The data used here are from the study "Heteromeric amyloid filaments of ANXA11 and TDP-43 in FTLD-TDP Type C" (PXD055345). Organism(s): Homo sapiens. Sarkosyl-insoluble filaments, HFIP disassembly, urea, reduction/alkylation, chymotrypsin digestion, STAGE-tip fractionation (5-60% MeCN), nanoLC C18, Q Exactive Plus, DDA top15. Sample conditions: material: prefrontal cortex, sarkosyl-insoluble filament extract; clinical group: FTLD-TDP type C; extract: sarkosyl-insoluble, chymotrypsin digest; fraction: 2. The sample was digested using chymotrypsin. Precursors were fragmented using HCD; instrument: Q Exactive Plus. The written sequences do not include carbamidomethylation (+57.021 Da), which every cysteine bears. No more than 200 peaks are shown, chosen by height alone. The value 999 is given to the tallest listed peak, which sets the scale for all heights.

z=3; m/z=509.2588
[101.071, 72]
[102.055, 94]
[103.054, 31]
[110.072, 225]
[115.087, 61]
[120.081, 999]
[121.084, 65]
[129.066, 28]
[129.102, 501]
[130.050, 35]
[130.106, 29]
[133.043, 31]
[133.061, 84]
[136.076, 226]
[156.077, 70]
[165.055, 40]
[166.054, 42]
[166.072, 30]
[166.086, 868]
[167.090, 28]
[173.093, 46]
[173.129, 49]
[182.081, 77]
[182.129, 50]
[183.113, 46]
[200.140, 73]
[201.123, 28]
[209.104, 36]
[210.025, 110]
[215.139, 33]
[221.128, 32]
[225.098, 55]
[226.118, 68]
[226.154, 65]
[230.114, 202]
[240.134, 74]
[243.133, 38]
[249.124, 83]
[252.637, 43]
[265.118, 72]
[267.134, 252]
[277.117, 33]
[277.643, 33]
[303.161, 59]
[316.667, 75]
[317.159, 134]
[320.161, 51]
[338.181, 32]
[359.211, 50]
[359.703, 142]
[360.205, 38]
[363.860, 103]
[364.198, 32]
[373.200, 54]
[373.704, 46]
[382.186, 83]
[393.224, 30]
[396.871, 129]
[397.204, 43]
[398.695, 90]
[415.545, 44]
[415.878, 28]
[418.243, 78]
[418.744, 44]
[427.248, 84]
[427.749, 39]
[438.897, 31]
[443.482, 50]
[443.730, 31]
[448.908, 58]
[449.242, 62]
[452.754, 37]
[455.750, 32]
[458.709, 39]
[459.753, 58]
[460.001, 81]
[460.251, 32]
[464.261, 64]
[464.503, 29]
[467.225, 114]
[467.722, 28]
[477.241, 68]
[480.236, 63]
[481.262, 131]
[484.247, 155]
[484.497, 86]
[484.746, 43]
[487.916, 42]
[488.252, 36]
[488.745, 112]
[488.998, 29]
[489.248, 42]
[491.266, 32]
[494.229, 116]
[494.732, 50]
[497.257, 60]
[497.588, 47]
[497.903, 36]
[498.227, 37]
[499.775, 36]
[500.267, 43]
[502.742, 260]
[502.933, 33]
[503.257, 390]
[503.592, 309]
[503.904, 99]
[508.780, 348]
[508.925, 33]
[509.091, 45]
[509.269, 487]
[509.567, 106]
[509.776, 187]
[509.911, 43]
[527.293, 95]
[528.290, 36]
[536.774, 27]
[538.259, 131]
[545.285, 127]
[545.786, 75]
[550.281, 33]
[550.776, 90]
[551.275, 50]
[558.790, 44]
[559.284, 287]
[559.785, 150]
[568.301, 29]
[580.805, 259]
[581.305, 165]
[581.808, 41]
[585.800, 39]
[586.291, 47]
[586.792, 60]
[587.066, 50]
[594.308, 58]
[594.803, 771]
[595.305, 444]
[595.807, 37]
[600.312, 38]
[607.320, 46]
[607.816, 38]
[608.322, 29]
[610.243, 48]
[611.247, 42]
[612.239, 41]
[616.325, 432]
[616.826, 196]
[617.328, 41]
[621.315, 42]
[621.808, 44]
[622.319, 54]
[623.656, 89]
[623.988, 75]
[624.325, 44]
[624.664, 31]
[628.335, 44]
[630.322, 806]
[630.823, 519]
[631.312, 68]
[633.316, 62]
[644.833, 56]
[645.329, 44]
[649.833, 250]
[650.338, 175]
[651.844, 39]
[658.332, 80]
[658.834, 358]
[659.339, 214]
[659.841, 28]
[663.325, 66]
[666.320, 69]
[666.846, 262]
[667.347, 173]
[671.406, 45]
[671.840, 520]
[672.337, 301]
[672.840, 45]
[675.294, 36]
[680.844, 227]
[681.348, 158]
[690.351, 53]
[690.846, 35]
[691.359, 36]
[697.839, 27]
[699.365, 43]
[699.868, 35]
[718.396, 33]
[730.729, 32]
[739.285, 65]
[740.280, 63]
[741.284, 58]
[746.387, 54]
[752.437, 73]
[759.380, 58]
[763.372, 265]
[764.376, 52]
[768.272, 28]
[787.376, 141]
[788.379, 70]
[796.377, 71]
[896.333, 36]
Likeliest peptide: SHGRSRDHAIAATF
Certainty: very strong
Alternatives: none found
PTMs: none
Molecular formula: C64H100N24O20
Monoisotopic mass: 1524.7546 Da
Precursor mass error: -0.0 ppm
Bonds covered: 8 of 13
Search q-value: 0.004
Organism: Homo sapiens
Peak labels:
120.081  immonium F
166.086  y(1)
630.322  b(12)++
594.803  b(11)++
671.840  b(13)-H2O++
630.823  b(12)++ isotope
595.305  b(11)++ isotope
503.257  parent-H2O+++
503.592  parent-H2O+++ isotope
672.337  b(13)-H2O++ isotope
559.284  b(10)++
502.742  b(9)++
267.134  y(2)
680.844  b(13)++
110.072  immonium H
681.348  b(13)++ isotope
559.785  b(10)++ isotope
494.229  b(9)-NH3++
467.225  b(8)++
398.695  b(7)++
550.776  b(10)-NH3++
249.124  y(2)-H2O
796.377  b(7)
121.084  immonium F isotope
586.792  b(11)-NH3++ isotope
225.098  b(2)
320.161  y(3)-H2O
551.275  b(10)-NH3++ isotope
494.732  b(9)-NH3++ isotope
586.291  b(11)-NH3++
173.093  int(AT)
672.840  b(13)-H2O++ 2nd isotope
621.808  b(12)-NH3++
621.315  b(12)-H2O++
585.800  b(11)-H2O++
458.709  b(8)-NH3++
595.807  b(11)++ 2nd isotope
209.104  int(HA)
550.281  b(10)-H2O++
393.224  int(HAIA)
167.090  y(1) isotope
467.722  b(8)++ isotope
Likely also present: QVHREIPQAERY, 3+, precursor 509.27. Ions: y(1) 182.081, y(2) 338.181, y(4) 538.259, b(5) 650.338, y(5) 666.320, y(6) 763.372